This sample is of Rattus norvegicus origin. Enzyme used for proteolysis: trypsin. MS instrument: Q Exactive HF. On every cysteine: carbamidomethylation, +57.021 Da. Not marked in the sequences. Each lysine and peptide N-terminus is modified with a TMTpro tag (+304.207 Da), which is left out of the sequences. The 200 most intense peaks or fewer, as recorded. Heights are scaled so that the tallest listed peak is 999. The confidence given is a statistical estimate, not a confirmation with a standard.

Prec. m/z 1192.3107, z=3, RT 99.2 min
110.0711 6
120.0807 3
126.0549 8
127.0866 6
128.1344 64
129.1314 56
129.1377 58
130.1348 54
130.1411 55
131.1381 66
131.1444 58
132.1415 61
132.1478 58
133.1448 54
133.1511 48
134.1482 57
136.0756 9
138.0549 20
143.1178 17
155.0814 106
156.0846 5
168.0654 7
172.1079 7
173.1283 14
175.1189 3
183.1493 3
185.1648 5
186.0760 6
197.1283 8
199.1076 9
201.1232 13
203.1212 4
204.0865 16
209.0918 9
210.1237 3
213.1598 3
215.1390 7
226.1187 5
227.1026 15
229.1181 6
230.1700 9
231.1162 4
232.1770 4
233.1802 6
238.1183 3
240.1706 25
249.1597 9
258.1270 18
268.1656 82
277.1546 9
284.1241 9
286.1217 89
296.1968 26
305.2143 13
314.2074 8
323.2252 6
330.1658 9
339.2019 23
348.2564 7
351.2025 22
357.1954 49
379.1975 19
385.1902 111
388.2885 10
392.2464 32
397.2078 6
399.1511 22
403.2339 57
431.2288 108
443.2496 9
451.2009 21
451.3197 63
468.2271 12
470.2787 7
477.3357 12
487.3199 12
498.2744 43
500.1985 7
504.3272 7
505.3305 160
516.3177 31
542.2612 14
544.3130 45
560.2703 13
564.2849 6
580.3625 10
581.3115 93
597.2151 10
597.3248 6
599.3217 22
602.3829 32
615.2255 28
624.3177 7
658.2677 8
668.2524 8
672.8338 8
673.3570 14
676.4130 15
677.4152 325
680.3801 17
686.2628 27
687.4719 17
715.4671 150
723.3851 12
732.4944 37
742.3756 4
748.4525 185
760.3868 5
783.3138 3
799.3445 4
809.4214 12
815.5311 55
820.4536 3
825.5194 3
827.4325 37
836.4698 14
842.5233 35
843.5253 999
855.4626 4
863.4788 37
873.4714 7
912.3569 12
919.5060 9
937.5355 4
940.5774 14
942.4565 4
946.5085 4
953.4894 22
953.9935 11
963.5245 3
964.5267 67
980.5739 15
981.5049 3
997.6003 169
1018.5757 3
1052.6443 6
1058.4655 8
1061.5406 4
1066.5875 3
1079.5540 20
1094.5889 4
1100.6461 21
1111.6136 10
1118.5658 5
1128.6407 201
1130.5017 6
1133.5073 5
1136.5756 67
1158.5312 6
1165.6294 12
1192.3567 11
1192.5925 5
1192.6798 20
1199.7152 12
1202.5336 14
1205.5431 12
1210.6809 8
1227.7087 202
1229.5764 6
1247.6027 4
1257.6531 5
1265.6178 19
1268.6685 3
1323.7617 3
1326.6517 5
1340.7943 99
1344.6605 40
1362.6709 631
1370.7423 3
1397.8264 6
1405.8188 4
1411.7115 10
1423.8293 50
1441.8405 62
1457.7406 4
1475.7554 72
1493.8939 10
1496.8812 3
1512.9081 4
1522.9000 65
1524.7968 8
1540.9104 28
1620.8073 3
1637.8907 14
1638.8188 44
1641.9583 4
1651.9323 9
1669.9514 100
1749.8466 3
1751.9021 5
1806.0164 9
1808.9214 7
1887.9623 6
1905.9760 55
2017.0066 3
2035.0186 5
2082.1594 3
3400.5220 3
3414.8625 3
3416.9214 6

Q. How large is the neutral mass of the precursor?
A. 3573.910 Da, found by subtracting 1.00728 from the m/z and multiplying the difference by 3.

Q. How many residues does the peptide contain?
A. 28 amino acid residues.

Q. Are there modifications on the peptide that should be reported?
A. No modifications to list.

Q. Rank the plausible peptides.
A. SLPLQPGMVITVEPGIYIPEGDTDAPEK, probability 99%

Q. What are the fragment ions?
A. 843.5253 b5, 1362.6709 y10, 677.4152 y3, 1227.7087 b9, 1128.6407 b8, 748.4525 y4, 997.6003 b7, 505.3305 b2, 715.4671 b4, 385.1902 internal PGMV, 431.2288 internal PGIY, 155.0814 internal PG, 1669.9514 b13, 1340.7943 b10, 286.1217 internal PGM, 268.1656 internal PGI, 1475.7554 y11, 1136.5756 y8, 964.5267 y6, 131.1381 reporter ion, 1522.9000 b12-18, 128.1344 reporter ion, 451.3197 y1, 1441.8405 b11, 132.1415 reporter ion, 131.1444 reporter ion, 129.1377 reporter ion, 132.1478 reporter ion, 134.1482 reporter ion, 129.1314 reporter ion, 130.1411 reporter ion, 815.5311 a5, 1905.9760 y15, 133.1448 reporter ion, 130.1348 reporter ion, 1423.8293 b11-18, 133.1511 reporter ion, 544.3130 internal PGIYI, 1638.8188 y12, 498.2744 internal PGMVI, 1344.6605 y10-18, 863.4788 y5, 602.3829 b3, 392.2464 b1, 1540.9104 b12, 615.2255 internal PEGDTD, 296.1968 internal VIT-18, 339.2019 internal PLQ, 599.3217 internal PGMVIT, 399.1511 internal PEGD, 953.4894 y15^2+, 1100.6461 a8, 1079.5540 y7, 1265.6178 y9, 687.4719 a4, 980.5739 b7-17, 227.1026 internal EP, 940.5774 b6, 173.1283 internal TV-28, 305.2143 tag ion, 201.1232 internal TV, 1199.7152 a9, 477.3357 a2, 487.3199 b2-18, 953.9935 y15^2+ M+1, 1111.6136 b8-17, 580.3625 y2, 249.1597 internal IY-28, 1806.0164 b15-18, 277.1546 internal IY, 284.1241 internal EPG, 136.0756 Imm-Y, 330.1658 internal TVE, 1651.9323 b13-18, 209.0918 internal EP-18, 199.1076 internal EP-28, 443.2496 internal ITVE, 1210.6809 b9-17, 314.2074 internal VIT, 197.1283 internal IT-18, 672.8338 y10-18^2+, 1808.9214 y14, 215.1390 internal IT, 624.3177 internal PLQPGM, 500.1985 internal PEGDT, 229.1181 internal VE, 127.0866 internal PG-28, 1887.9623 y15-18, 397.2078 internal EPGI, 226.1187 internal QP, 156.0846 internal PG M+1, 185.1648 internal VI-28, 2035.0186 y16, 1118.5658 y8-18, 1751.9021 y13, 946.5085 y6-18, 203.1212 internal MV-28, 1457.7406 y11-18, 1641.9583 a13, 231.1162 internal MV, 1061.5406 y7-18, 1512.9081 a12, 1247.6027 y9-18, 1620.8073 y12-18, 825.5194 b5-18, 2017.0066 y16-18, 1323.7617 b10-17, 213.1598 internal VI, 2082.1594 b17-18

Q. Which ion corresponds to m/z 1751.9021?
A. The peak at m/z 1751.9021 belongs to y13, i.e. the last 13 residues (IYIPEGDTDAPEK), charge 1+.